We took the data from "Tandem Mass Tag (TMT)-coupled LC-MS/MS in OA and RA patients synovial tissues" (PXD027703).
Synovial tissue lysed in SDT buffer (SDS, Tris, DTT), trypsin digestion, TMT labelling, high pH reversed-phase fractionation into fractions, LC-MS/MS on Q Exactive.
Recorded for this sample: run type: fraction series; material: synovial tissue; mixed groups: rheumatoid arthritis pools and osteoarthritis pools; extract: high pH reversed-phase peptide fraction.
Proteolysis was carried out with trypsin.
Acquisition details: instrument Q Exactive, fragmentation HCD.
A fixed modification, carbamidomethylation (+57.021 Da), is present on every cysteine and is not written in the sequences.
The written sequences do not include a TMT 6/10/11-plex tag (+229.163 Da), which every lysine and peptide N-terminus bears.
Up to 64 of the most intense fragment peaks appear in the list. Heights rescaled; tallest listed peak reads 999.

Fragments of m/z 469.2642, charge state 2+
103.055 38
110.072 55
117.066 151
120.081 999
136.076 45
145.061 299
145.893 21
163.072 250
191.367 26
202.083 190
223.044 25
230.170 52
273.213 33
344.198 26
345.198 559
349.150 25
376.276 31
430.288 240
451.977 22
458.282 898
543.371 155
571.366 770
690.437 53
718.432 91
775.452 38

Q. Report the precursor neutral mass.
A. 936.514 Da, i.e. (m/z − 1.00728) × 2.

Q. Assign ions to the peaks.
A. 163.072 = y2 | 345.198 = b1 | 458.282 = b2 | 571.366 = b3 | 718.432 = b4 | 775.452 = b5 | 145.061 = y2-H2O | 202.083 = y3-H2O | 349.150 = y4-H2O | 430.288 = a2 | 543.371 = a3 | 690.437 = a4 | 120.081 = Imm-F | 230.170 = whole tag

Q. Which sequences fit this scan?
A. DLLFGSG
Posterior probability: 95%

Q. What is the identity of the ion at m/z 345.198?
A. m/z 345.198 represents b1, namely the first residue (D), charge 1+.

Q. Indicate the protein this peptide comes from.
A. Beta-hexosaminidase subunit alpha (HEXA, P06865), residues 70 to 76.

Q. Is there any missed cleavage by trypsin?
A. None were missed.

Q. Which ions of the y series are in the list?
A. y2.